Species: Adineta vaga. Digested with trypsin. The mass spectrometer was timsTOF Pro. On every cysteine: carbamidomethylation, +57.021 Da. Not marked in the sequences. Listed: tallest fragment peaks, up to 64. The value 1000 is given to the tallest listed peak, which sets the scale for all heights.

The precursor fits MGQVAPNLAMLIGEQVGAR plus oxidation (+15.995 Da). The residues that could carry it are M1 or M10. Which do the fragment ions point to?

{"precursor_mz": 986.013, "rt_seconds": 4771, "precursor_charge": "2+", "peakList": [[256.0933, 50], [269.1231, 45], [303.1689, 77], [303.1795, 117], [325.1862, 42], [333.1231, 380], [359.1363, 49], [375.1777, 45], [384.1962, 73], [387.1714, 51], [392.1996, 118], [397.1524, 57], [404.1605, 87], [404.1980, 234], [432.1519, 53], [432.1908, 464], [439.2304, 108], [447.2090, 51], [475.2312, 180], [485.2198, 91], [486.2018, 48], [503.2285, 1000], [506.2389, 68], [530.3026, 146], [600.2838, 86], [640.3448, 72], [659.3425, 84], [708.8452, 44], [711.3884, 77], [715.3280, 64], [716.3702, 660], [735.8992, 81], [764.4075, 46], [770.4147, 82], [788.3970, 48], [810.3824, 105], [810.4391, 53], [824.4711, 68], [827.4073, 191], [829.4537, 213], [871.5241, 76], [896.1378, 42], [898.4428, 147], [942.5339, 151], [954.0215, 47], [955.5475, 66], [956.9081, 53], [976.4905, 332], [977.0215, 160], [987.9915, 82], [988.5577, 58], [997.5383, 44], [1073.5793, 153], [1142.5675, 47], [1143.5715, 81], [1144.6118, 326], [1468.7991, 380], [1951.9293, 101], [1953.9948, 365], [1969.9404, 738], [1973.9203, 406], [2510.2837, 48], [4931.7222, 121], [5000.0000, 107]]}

Looking at b_3 at 333.1231, b_4 at 432.1908 and b_5 at 503.2285, the match is with M1, not with M10. The modification sits at M1, so the peptide is M[Oxidation]GQVAPNLAMLIGEQVGAR.

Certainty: 99%
What each peak is: 303.18 [y_3], 530.30 [y_5], 659.34 [y_6], 716.37 [y_7], 829.45 [y_8], 942.53 [y_9], 1073.58 [y_10], 1144.61 [y_11], 1468.80 [y_14], 770.41 [y_15(2+)], 333.12 [b_3], 432.19 [b_4], 503.23 [b_5], 600.28 [b_6], 827.41 [b_8], 898.44 [b_9], 1142.57 [b_11], 269.12 [b_3-CH4SO], 439.23 [b_5-CH4SO], 485.22 [b_5-H2O], 486.20 [b_5-NH3], 810.38 [b_8-NH3], 404.20 [a_4], 475.23 [a_5], 325.19 [internal PNL], 640.34 [internal PNLAML]